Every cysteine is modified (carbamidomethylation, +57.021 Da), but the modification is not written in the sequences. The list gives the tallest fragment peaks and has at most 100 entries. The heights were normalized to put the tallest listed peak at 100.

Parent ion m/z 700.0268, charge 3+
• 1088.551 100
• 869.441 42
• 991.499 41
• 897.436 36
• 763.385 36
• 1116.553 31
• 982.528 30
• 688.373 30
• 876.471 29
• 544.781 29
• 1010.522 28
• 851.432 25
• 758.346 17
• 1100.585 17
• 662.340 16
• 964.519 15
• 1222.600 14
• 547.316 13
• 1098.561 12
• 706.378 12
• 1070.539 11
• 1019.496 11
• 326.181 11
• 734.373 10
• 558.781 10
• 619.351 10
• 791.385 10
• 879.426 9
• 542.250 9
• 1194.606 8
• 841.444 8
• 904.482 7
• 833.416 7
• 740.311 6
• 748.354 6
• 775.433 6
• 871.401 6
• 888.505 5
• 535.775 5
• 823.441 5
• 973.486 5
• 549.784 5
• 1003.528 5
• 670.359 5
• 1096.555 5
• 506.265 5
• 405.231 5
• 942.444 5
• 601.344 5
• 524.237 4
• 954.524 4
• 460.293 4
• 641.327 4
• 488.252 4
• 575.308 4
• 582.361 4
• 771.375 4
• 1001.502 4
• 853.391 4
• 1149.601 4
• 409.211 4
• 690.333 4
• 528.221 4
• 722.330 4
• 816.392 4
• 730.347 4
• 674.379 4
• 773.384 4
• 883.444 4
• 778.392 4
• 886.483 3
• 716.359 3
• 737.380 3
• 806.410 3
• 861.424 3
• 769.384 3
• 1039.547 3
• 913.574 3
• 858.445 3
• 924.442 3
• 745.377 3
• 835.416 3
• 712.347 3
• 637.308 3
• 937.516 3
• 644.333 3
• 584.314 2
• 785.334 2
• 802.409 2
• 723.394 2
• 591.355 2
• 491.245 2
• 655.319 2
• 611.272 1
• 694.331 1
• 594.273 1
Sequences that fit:
1. KFETLS[Formyl]YLPDLTDSELAK (good)
Modifications: formylation on S6 | Chemical formula: C95H148N20O33 | Theoretical neutral mass: 2097.0518 Da | Error: +3.2 ppm | Backbone bonds with an ion: 10 of 17 | Residues whose order the peaks leave open: K1-T4, S14-K18
Annotated peaks: 1088.55: y10, 869.44: a7, 991.50: y9, 897.44: b7, 763.39: y7, 982.53: a8, 876.47: y8, 544.78: y10(2+), 1010.52: b8, 662.34: y6, 1222.60: b10, 547.32: y5, 706.38: a6, 1070.54: y10-H2O, 734.37: b6, 619.35: b5, 879.43: b7-H2O, 542.25: internal PDLTD, 1194.61: a10, 535.78: y10-H2O(2+), 973.49: y9-H2O, 506.27: b4, 601.34: b5-H2O, 488.25: b4-H2O, 716.36: b6-H2O, 858.45: y8-H2O, 745.38: y7-H2O, 644.33: y6-H2O, 591.36: a5

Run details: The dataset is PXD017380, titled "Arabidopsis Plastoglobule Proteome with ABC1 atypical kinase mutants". The sample comes from Arabidopsis thaliana. Proteins were subjected to digestion with trypsin. Data acquired on Q Exactive.